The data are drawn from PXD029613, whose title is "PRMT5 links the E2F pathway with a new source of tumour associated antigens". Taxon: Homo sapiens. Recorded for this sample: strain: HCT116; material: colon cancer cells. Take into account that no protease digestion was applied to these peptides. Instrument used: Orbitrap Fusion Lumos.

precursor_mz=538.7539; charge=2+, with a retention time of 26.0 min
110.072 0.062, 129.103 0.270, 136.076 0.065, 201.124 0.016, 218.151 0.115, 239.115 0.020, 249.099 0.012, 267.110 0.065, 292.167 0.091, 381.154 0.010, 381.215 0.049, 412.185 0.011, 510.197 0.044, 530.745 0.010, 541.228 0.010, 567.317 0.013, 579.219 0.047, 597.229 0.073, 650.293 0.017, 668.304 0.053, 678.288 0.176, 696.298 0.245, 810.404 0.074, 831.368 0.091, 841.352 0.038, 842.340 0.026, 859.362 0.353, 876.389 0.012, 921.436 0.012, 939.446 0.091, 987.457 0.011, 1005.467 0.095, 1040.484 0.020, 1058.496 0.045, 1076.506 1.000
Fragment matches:
- immonium H, 110.072
- immonium Y, 136.076
- y2-NH3, 201.124
- y2, 218.151
- a2, 239.115
- b2-H2O, 249.099
- b2, 267.110
- internal-YK, 292.167
- b3, 381.154
- y3, 381.215
- b4, 510.197
- y5, 567.317
- b5-H2O, 579.219
- b5, 597.229
- a6, 668.304
- b6-H2O, 678.288
- b6, 696.298
- y7, 810.404
- a7, 831.368
- b7-H2O, 841.352
- b7-NH3, 842.340
- b7, 859.362
- y8-H2O, 921.436
- y8, 939.446
- b8, 987.457
- parent, 1076.506
Candidate: HENESVYKA - high
PTMs: none | Elemental formula: C46H69N13O17 | Calculated monoisotopic mass: 1075.4934 Da | Cleavages seen: 8 of 8 | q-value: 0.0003 | Order taken from the database: none